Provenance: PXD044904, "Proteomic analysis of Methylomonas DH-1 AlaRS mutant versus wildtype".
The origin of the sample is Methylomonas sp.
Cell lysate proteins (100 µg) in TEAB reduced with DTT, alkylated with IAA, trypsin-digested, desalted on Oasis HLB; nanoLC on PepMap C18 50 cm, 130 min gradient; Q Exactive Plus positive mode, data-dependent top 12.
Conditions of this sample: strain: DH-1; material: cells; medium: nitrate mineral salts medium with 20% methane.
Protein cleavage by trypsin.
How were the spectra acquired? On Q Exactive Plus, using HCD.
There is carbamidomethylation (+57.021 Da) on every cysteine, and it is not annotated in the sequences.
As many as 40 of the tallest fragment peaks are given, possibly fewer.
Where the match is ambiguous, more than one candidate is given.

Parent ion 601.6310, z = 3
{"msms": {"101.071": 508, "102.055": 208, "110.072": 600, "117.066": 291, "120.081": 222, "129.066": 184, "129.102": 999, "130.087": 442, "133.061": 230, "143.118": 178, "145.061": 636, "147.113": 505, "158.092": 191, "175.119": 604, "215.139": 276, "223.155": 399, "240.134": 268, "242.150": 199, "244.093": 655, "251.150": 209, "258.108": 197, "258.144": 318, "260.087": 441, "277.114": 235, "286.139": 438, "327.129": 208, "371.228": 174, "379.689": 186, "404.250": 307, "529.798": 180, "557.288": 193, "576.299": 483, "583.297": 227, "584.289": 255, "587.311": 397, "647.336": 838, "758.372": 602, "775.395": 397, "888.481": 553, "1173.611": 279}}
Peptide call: SGDQELN(deam)GILQAGDKEK
Estimated confidence: 99%
Mods: deamidation on N7
Molecular formula: C74H123N21O31
Calculated mass: 1801.8694 Da
Mass error: +1.0 ppm
Intensity explained: 70%
Order not fixed by the main ion series: S1-G2, Q4-L6, G8-I9, G13-D14, K15-E16
Annotation: 101.071 is immonium Q; 102.055 is immonium E; 117.066 is a2; 129.066 is int AG; 129.102 is y1-18; 130.087 is y1-17; 145.061 is b2; 147.113 is y1; 242.150 is int LQ; 244.093 is int DQ; 258.108 is int QE; 258.144 is y2-18; 260.087 is b3; 286.139 is int LN(deam)G; 379.689 is y7-17^2; 404.250 is y3; 529.798 is y10^2; 576.299 is y5; 587.311 is y11^2; 647.336 is y6; 758.372 is y7-17; 775.395 is y7; 888.481 is y8; 1173.611 is y11